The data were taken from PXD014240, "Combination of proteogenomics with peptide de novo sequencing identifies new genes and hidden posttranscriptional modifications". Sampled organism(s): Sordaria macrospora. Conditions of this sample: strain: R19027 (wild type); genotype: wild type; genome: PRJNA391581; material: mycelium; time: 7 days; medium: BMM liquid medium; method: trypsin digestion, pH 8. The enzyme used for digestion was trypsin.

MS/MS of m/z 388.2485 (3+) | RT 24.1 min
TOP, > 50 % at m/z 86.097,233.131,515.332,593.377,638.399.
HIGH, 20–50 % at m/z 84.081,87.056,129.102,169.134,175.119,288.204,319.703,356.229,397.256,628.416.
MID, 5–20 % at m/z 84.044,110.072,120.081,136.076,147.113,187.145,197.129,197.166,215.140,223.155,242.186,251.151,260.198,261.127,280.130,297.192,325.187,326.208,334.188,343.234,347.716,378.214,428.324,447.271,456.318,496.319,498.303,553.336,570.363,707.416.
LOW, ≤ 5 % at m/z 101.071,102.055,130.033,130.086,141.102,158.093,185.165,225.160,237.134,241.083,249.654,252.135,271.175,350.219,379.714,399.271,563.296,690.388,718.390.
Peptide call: KLTLNPVHLK
Probability: 0.99
Lower-ranked matches: none in contention
PTMs: none | Elemental formula: C54H95N15O13 | Theoretical neutral mass: 1161.7234 Da | Precursor error: +0.3 ppm | Intensity explained: 40% | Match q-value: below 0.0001 | Protein: Serine/threonine-protein kinase TOR (SMACR_03322, A0A8S8ZXT6) | Residues: 1133-1142
Explained peaks: 84.081 -> immonium K-NH3, 86.097 -> immonium L/I, 87.056 -> immonium N, 110.072 -> immonium H, 129.102 -> y(1)-H2O, 130.086 -> y(1)-NH3, 147.113 -> y(1), 225.160 -> b(2)-NH3, 242.186 -> b(2), 260.198 -> y(2), 297.192 -> y(5)^2+, 325.187 -> internal LNP, 326.208 -> b(3)-NH3, 334.188 -> internal PVH, 343.234 -> b(3), 350.219 -> internal VHL, 397.256 -> y(3), 428.324 -> a(4), 447.271 -> internal PVHL, 456.318 -> b(4), 496.319 -> y(4), 553.336 -> b(5)-NH3, 570.363 -> b(5), 593.377 -> y(5), 690.388 -> y(6)-NH3, 707.416 -> y(6)